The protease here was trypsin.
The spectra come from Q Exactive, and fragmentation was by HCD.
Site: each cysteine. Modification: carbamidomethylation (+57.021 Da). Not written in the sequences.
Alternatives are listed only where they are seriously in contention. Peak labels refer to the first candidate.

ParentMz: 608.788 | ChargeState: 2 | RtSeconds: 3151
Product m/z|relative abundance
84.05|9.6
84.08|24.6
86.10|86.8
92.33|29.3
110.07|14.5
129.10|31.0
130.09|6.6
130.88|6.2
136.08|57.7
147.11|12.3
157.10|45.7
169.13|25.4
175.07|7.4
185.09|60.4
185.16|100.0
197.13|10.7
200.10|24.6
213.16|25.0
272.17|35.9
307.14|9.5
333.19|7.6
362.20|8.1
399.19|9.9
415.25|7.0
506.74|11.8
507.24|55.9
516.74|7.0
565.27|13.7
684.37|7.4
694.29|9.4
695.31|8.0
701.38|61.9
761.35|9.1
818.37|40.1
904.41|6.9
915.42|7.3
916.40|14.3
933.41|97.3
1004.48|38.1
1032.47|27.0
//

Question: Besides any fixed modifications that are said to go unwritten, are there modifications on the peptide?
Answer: Yes, this peptide carries deamidation on N4.

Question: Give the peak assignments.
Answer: y2 +PR 272.17, y6 761.35, y7 +G 818.37, y8 +N[Deamidated] 933.41, y9 +V 1032.47, y9^2 516.74, y10^2 +P 565.27, b2 +SP 185.09, b4 +VN[Deamidated] 399.19, y8-H2O 915.42, y8-NH3 916.40, a2 157.10, PV-CO internal 169.13, PV internal 197.13, E-H2O immonium 84.05, L/I immonium 86.10

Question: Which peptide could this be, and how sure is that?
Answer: SPVN[Deamidated]GSLCEPR (prob. 0.99)

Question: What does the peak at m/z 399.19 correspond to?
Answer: Ion b4 is the peak at m/z 399.19: the first 4 residues (SPVN), charge 1+.

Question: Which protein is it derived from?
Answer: Nuclear envelope pore membrane protein POM 121 (Pom121, Q8K3Z9), residues 105 to 115.

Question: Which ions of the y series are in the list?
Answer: y2, y6, y7, y8, y9 and y10.

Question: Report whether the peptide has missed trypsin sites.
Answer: No missed cleavages.